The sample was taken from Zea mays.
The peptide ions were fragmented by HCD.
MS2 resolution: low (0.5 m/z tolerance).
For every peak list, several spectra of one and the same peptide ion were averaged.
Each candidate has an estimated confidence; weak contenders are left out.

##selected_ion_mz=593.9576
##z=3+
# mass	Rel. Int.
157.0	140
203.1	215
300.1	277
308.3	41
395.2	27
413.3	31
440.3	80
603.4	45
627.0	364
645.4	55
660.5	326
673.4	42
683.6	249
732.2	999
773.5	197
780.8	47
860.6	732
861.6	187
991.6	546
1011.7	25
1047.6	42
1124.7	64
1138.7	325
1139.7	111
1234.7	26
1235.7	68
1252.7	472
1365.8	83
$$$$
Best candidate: DSDPLNFMSLEDLRK
Assignment confidence: 99%
Alternatives: n/a
Modified residues: none; Chemical formula: C76H122N20O27S; Matched intensity: 89%; Backbone bonds with an ion: 9 of 14; Order not shown by the fragments: D1-S2, E11-K15
Peaks accounted for:
ion	m/z
y5	660.5
y6	773.5
y7	860.6
y8	991.6
y9	1138.7
y10	1252.7
y10++	627.0
y11	1365.8
y11++	683.6
y12++	732.2
b2	203.1
b7++	395.2
y10-H2O	1234.7
y10-NH3	1235.7
b3-H2O	300.1
y7 isotope	861.6
y9 isotope	1139.7